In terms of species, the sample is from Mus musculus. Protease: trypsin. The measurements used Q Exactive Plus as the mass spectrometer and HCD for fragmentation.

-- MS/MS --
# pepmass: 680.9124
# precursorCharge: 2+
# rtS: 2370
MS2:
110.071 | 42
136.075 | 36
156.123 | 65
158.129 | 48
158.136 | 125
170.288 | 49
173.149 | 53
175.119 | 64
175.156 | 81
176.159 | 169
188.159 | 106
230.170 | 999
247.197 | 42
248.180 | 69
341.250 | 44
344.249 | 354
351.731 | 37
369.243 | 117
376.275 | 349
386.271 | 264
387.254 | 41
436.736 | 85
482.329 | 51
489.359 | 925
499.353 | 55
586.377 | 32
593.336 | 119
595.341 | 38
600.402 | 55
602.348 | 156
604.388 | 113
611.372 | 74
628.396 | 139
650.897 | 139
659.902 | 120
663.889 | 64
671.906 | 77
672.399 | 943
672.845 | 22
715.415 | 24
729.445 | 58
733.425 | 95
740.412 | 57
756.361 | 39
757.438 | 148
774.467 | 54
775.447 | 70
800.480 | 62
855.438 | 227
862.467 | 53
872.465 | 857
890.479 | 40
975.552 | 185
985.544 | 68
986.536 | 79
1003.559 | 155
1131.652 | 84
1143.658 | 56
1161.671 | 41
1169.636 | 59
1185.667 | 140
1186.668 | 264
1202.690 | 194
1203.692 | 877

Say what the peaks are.
y1 (376.275), y2 (489.359), y3 (604.388), y4 (733.425), y5 (862.467), y6 (975.552), b1 (386.271), b2 (499.353), b3 (628.396), b4 (757.438), b5 (872.465), b5++ (436.736), b6 (985.544), y3-H2O (586.377), y4-H2O (715.415), b2-NH3 (482.329), b3-NH3 (611.372), b4-NH3 (740.412), b5-NH3 (855.438), a3 (600.402), a4 (729.445), parent-H2O++ (671.906), parent-NH3++ (672.399), cleaved tag (230.170)

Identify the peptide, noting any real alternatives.
[+229.1629]-RLEEDLK[+229.1629]
Probability correct: 0.99
Alternative assignments: none close

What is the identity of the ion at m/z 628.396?
m/z 628.396 is labelled b3, which refers to the first 3 residues (RLE), charge 1+.

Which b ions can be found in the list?
b1, b2, b3, b4, b5 and b6.

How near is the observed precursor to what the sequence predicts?
Error in ppm: -1.8 (calculated m/z 680.9137).

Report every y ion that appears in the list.
y1, y2, y3, y4, y5 and y6.